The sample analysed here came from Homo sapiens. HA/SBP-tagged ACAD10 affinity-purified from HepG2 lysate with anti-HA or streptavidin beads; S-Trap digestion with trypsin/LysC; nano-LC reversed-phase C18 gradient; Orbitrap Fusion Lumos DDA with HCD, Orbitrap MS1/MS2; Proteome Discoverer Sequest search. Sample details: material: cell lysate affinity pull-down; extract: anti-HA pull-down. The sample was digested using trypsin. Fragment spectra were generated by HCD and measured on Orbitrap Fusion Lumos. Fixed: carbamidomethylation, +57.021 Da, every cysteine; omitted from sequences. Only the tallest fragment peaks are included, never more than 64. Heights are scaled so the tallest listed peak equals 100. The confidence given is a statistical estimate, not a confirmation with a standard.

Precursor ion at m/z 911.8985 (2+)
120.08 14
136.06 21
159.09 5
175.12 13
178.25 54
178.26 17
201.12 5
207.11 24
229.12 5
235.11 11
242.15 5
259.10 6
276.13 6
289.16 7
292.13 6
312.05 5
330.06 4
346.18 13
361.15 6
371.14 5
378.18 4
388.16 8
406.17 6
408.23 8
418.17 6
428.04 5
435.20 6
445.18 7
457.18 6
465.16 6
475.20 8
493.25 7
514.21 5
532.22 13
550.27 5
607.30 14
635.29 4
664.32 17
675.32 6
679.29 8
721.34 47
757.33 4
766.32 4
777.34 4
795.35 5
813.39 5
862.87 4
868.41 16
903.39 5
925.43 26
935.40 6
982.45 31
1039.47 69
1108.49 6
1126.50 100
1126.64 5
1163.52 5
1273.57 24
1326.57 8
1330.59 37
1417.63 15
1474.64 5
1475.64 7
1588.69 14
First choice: SFGGGSGFSGGGFGGGGFGGGR 99%
Modified residues: none | Formula: C79H107N25O26 | Mass error: +0.3 ppm | Backbone bonds with an ion: 19 of 21 | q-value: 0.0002 | Organism: Homo sapiens | Measured neutral mass: 1821.782 Da | Cleavage: one end was not made by the enzyme | Order not fixed by the main ion series: S1-F2
Peak assignments: imm(F) = 120.08; y1 = 175.12; a2 = 207.11; b2 = 235.11; int GGGS = 259.10; y3 = 289.16; b3 = 292.13; y4 = 346.18; a5 = 378.18; b5-H2O = 388.16; b5 = 406.17; b6-H2O = 475.20; y5 = 493.25; b7-H2O = 532.22; y6 = 550.27; y7 = 607.30; y8 = 664.32; b8-H2O = 679.29; y9 = 721.34; y19-H2O++ = 757.33; b9-H2O = 766.32; y10 = 868.41; prec-NH3++ = 903.39; y11 = 925.43; y12 = 982.45; y13 = 1039.47; y14-H2O = 1108.49; y14 = 1126.50; y15 = 1273.57; y16 = 1330.59; y17 = 1417.63; y18 = 1474.64; y18 isotope = 1475.64; y20 = 1588.69